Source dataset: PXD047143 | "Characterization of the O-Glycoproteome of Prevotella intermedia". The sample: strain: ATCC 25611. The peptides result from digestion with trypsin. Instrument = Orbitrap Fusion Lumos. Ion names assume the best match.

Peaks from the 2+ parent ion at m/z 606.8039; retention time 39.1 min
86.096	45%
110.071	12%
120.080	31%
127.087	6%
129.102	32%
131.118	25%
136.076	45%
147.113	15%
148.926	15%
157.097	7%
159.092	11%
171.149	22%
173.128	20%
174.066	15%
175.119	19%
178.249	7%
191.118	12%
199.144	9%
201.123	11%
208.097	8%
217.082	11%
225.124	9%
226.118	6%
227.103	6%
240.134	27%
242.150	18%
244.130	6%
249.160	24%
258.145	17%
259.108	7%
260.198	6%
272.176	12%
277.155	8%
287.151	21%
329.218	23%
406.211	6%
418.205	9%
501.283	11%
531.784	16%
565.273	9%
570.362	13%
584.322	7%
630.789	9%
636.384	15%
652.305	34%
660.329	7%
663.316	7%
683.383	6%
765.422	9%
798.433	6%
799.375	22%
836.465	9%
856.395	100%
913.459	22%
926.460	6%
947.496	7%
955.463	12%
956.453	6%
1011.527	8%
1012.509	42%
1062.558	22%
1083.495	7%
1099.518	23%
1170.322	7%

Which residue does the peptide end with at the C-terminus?
The residue is arginine (R).

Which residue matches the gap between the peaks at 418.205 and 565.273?
The distance between the peaks is 147.068, which fits the residue mass of phenylalanine (F), 147.068.

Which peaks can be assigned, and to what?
[(856.395, "y8"), (86.096, "imm L/I"), (652.305, "y6"), (120.080, "imm F"), (240.134, "b3-H2O"), (1099.518, "y11"), (799.375, "y7"), (173.128, "a2"), (175.119, "y1"), (258.145, "b3"), (955.463, "y9"), (201.123, "b2"), (418.205, "y4"), (565.273, "y5"), (244.130, "SGV internal"), (226.118, "SGV-H2O internal")]

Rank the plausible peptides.
- LSGVGFSFGADR | 0.99

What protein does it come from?
Histidine--tRNA ligase (hisS, A0A0S3UHC6), residues 334 to 345.

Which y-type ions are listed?
y1, y4, y5, y6, y7, y8, y9 and y11.